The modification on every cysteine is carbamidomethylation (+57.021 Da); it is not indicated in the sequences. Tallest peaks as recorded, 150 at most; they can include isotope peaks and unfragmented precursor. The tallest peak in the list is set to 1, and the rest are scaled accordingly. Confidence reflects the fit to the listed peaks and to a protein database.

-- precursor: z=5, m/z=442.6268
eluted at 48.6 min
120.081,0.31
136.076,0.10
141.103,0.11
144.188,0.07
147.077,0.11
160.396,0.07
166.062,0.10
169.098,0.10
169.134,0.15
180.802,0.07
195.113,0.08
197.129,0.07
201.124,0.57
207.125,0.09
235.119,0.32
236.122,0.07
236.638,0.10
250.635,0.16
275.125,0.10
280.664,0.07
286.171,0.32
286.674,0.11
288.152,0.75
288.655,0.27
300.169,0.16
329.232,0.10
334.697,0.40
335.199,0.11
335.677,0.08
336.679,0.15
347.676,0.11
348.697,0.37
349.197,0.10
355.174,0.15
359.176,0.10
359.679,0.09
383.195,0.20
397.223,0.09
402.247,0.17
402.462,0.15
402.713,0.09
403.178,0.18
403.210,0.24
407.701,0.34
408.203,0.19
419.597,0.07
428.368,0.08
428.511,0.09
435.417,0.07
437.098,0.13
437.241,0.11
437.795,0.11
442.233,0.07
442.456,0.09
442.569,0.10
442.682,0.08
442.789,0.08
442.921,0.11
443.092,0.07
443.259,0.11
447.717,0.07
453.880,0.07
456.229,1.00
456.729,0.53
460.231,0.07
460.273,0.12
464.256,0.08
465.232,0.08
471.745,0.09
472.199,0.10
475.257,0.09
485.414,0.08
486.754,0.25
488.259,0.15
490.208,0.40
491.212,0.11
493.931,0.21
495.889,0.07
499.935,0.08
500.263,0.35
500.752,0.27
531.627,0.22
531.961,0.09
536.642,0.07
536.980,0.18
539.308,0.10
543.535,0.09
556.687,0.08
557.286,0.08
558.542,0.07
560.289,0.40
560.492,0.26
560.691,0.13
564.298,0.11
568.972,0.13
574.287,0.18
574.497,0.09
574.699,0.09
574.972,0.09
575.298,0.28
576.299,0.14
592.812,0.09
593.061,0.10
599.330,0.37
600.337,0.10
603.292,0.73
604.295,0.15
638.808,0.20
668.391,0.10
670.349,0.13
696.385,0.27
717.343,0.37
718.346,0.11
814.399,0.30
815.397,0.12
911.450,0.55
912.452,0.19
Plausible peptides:
1. DMRSLPPAPHPVPPPQHHAQ - fairly confident
Elemental formula: C98H149N31O26S
Mass error: -1.6 ppm
Cleavages seen: 8 of 19
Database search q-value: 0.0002
Source protein: Cleavage stimulation factor subunit 2 isoform X1 (LOC113505766, A0A7E5WU60)
Protein positions: 282-301
Observed mass: 2208.098 Da
Residues the ladder does not order: D1-R3, P6-V12, P15-H17, H18-A19
Identified fragments:
456.229 → y8(2+)
603.292 → b5
911.450 → y8
456.729 → y8(2+) iso1
490.208 → b4
717.343 → y6
599.330 → int(PAPHPV)
500.263 → int(PPAPH)
407.701 → y7(2+)
814.399 → y7
575.298 → a5
403.210 → int(PAPH)
408.203 → y7(2+) iso1
912.452 → y8 iso1
403.178 → b3
604.295 → b5 iso1
355.174 → y3
576.299 → a5 iso1
815.397 → y7 iso1
718.346 → y6 iso1
147.077 → y1
491.212 → b4 iso1
472.199 → b4-H2O
359.176 → y6(2+)
600.337 → int(PAPHPV) iso1
359.679 → y6(2+) iso1
557.286 → int(PPPQH)
447.717 → y8-NH3(2+)
460.231 → int(PPQH)

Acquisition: This one is from Trichoplusia ni. The enzyme used for digestion was Asp-N. Fragmentation was carried out by HCD, with Orbitrap Exploris 480 as the instrument.